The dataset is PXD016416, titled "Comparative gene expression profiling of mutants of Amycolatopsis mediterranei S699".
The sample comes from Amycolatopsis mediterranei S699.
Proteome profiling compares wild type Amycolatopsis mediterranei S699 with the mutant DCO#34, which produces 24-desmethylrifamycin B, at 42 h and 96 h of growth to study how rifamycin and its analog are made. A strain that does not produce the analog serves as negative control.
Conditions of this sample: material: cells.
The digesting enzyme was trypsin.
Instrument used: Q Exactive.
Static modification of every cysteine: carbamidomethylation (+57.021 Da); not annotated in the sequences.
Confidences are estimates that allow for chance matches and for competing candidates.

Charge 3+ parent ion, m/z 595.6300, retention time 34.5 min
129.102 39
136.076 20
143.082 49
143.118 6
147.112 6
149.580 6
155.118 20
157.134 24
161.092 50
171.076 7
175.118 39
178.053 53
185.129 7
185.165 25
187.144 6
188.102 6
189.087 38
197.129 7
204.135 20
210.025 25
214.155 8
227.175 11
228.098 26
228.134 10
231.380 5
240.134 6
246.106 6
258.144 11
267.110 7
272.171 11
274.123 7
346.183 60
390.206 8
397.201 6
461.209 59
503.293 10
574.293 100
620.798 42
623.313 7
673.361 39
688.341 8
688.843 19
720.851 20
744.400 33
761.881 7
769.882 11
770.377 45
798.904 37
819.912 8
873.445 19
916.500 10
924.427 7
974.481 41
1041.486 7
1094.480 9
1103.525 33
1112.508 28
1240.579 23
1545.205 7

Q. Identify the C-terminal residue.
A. R = arginine.

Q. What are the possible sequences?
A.
* STGVTVHETEAVIDNGR: secure, 99%

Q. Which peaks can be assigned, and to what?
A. 161.09 -> a2 | 171.08 -> b2-H2O | 175.12 -> y1 | 189.09 -> b2 | 228.10 -> b3-H2O | 240.13 -> internal-TGV-H2O | 246.11 -> b3 | 258.14 -> internal-TGV | 267.11 -> internal-HE | 346.18 -> y3 | 397.20 -> b8-H2O++ | 461.21 -> y4 | 574.29 -> y5 | 620.80 -> y11++ | 673.36 -> y6 | 720.85 -> y13++ | 744.40 -> y7 | 761.88 -> y14-NH3++ | 770.38 -> y14++ | 798.90 -> y15++ | 873.45 -> y8 | 974.48 -> y9 | 1041.49 -> b10 | 1103.53 -> y10 | 1112.51 -> b11 | 1240.58 -> y11

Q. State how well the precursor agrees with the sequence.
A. A theoretical m/z of 595.6306 puts the error at -1.1 ppm.

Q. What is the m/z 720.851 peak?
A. mz=720.851; ion=y13++; description=the last 13 residues (TVHETEAVIDNGR), charge 2+